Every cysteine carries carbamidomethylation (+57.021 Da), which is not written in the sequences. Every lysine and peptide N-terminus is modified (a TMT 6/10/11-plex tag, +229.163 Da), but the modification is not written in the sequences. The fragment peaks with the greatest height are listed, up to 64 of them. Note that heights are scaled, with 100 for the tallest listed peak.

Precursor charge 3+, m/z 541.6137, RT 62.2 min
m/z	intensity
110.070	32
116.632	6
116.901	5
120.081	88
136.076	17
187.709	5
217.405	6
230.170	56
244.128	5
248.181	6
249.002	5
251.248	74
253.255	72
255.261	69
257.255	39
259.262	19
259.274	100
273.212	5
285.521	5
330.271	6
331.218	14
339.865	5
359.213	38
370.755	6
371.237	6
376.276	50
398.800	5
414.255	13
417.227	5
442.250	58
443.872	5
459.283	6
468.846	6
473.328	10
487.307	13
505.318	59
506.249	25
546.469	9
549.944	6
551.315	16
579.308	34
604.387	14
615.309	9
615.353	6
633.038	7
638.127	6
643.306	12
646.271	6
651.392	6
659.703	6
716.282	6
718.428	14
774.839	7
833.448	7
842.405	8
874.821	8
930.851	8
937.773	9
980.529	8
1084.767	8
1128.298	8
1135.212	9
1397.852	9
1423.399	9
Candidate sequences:
1) EM(ox)HFDNVEK (confidence 99%)
Formula: C65[13C]8H113N15[15N]2O22S | Precursor mass error: +1.0 ppm | Share of listed intensity explained: 44% | Bonds covered: 7 of 8 | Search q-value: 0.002 | Stretches of unproven order: F4-D5
Fragment annotation:
110.070	32	imm. H
116.632	6	unassigned
116.901	5	unassigned
120.081	88	imm. F
136.076	17	unassigned
187.709	5	unassigned
217.405	6	unassigned
230.170	56	intact tag
244.128	5	unassigned
248.181	6	unassigned
249.002	5	unassigned
251.248	74	unassigned
253.255	72	unassigned
255.261	69	unassigned
257.255	39	unassigned
259.262	19	unassigned
259.274	100	unassigned
273.212	5	unassigned
285.521	5	unassigned
330.271	6	unassigned
331.218	14	a1
339.865	5	unassigned
359.213	38	b1
370.755	6	unassigned
371.237	6	unassigned
376.276	50	y1
398.800	5	unassigned
414.255	13	unassigned
417.227	5	unassigned
442.250	58	b2-CH4SO
443.872	5	unassigned
459.283	6	unassigned
468.846	6	unassigned
473.328	10	unassigned
487.307	13	y2-H2O
505.318	59	y2
506.249	25	b2
546.469	9	unassigned
549.944	6	unassigned
551.315	16	unassigned
579.308	34	b3-CH4SO
604.387	14	y3
615.309	9	a3
615.353	6	unassigned
633.038	7	unassigned
638.127	6	unassigned
643.306	12	b3
646.271	6	unassigned
651.392	6	unassigned
659.703	6	unassigned
716.282	6	unassigned
718.428	14	y4
774.839	7	unassigned
833.448	7	unassigned
842.405	8	unassigned
874.821	8	unassigned
930.851	8	unassigned
937.773	9	unassigned
980.529	8	y6
1084.767	8	unassigned
1128.298	8	unassigned
1135.212	9	unassigned
1397.852	9	unassigned
1423.399	9	unassigned

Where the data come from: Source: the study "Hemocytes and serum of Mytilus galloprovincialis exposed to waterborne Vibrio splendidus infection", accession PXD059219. Derived from Mytilus galloprovincialis. Experimental condition: run type: fraction series; material: hemocytes; tmt mix: 5 control and 5 Vibrio splendidus infected pools; fraction: high pH fraction 4. Cleaved with trypsin. Mass spectrometer: LTQ Orbitrap Elite.